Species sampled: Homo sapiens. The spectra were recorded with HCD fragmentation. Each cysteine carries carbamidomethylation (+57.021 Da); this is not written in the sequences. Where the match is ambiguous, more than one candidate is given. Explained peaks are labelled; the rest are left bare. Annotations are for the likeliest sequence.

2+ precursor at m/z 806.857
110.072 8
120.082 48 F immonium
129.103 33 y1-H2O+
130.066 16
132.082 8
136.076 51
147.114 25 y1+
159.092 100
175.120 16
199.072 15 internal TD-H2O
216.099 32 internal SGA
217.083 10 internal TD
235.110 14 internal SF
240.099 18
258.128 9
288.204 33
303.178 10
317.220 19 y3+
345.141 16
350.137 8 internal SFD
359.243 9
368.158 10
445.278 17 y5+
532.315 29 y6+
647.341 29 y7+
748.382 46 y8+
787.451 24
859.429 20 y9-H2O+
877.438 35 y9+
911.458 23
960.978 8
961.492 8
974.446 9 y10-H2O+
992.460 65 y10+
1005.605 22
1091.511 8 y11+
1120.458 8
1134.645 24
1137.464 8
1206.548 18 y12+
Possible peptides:
1) [Carbamyl]-ESFDVDETDSGAGLK: secure, 99%
Modifications: carbamylation on the N-terminus; Chemical formula: C66H101N17O30; Calculated monoisotopic mass: 1611.6900 Da; Bond coverage: 10 of 14; Source protein: DNA fragmentation factor subunit alpha (DFFA, O00273); Residues: 109-123; Observed mass: 1611.699 Da